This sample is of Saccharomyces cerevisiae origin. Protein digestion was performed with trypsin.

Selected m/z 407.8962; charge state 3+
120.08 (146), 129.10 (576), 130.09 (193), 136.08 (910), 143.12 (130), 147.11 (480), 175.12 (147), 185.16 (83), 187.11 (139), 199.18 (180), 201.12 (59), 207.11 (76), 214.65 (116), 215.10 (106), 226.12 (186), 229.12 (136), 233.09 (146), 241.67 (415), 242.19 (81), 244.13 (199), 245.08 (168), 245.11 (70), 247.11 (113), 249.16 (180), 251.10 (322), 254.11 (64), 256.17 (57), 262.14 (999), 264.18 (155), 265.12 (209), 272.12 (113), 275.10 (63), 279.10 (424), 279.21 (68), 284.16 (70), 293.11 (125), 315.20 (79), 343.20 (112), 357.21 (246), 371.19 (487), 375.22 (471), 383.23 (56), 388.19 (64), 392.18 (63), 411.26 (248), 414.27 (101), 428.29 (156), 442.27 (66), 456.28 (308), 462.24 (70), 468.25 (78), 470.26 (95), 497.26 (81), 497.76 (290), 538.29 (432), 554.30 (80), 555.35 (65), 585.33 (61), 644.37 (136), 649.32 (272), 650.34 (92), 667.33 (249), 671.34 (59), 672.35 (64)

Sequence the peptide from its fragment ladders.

Precursor m/z 407.8962 at 3+ works out to 1220.667 Da neutral mass.

y series, read from the C-terminus, starting from water plus a proton (19.018):
y1 147.11: +128.09 = K
y2 262.14: +115.03 = D
y3 375.22: +113.08 = L/I
y4 538.29: +163.07 = Y
y5 667.33: +129.04 = E
Remainder from the last y ion to MH+: 554.34 = an unassigned stretch

We read the b series from the N-terminus, starting from a proton (1.007):
b2 242.19: +241.18 = a gap that fits K + L/I (order open)
b3 357.21: +115.02 = D
b4 456.28: +99.07 = V
b5 555.35: +99.07 = V

Reading, N- to C-terminus: [gap 241.18]DVVEYLDK (unresolved stretches are given as masses). I and L are not distinguished.

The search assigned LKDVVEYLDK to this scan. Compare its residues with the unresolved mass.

LK accounts for the 241.18 gap (calc. 241.179).
Peptide mass: 1220.665 Da (calculated).

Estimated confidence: 99%
Identified fragments: 147.11: y1+ | 262.14: y2+ | 375.22: y3+ | 538.29: y4+ | 667.33: y5+ | 242.19: b2+ | 357.21: b3+ | 456.28: b4+ | 555.35: b5+ | 129.10: y1-H2O+ | 130.09: y1-NH3+ | 244.13: y2-H2O+ | 245.11: y2-NH3+ | 649.32: y5-H2O+ | 428.29: a4+ | 187.11: internal DV-CO | 201.12: internal VE-CO | 215.10: internal DV | 229.12: internal VE | 265.12: internal EY-CO | 275.10: internal EY-H2O | 293.11: internal EY | 343.20: internal KDV | 392.18: internal VEY | 442.27: internal KDVV | 136.08: immonium Y